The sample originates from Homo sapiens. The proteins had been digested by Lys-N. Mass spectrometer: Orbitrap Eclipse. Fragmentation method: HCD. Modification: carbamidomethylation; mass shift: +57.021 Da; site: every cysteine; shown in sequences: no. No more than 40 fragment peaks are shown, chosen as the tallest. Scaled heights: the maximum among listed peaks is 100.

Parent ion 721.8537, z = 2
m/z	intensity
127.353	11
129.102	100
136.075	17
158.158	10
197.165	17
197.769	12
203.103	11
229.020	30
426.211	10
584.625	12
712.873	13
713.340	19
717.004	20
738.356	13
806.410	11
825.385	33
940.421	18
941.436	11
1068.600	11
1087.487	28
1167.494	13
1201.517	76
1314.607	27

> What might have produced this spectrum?
1. KINFDSNSAYRQ [very high, 99%]

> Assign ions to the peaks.
y_6 738.356
y_7 +S 825.385
y_8 +D 940.421
y_9 +F 1087.487
y_10 +N 1201.517
y_11 +I 1314.607
precursor-NH3^2 713.340
immonium Y 136.075

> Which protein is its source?
Succinate--CoA ligase [ADP-forming] subunit beta, mitochondrial (SUCLA2, Q9P2R7), residues 274 to 285.

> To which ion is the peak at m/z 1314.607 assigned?
The ion observed at m/z 1314.607 is y_11. It represents the last 11 residues (INFDSNSAYRQ), charge 1+.